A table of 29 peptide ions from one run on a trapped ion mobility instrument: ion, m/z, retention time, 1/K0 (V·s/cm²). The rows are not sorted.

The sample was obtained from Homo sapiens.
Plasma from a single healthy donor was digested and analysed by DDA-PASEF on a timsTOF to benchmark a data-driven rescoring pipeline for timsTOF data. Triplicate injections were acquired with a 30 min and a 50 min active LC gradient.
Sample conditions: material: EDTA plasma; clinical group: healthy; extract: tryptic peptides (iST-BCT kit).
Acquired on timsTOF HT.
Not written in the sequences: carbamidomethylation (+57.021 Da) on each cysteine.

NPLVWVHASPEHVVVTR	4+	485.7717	46.0	0.877
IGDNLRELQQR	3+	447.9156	26.8	0.749
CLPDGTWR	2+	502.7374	31.0	0.831
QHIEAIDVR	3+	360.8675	22.4	0.760
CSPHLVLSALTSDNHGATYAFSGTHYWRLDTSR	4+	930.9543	49.2	1.124
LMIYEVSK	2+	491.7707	44.1	0.839
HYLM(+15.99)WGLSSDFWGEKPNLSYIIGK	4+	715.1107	51.5	0.974
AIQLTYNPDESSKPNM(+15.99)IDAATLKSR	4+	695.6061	44.0	0.948
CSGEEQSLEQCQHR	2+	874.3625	9.8	1.118
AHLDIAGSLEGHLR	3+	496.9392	44.6	0.851
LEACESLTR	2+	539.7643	21.8	0.865
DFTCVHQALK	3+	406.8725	28.0	0.735
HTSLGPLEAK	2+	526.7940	22.5	0.868
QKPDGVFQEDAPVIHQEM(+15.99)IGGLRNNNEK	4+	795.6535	42.6	1.015
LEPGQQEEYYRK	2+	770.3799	16.7	1.011
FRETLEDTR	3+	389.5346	17.3	0.740
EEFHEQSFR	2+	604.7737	18.8	0.891
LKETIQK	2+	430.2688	7.3	0.785
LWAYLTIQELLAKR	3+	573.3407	51.9	0.849
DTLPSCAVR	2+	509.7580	22.4	0.824
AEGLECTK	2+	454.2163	8.5	0.788
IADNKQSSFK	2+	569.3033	7.3	0.909
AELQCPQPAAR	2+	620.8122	18.0	0.898
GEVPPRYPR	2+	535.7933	14.4	0.854
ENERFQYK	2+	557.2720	11.8	0.856
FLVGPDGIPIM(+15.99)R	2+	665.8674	49.4	0.970
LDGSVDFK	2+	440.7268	26.7	0.769
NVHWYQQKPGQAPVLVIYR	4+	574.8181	47.1	0.886
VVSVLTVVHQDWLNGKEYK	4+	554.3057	49.9	0.857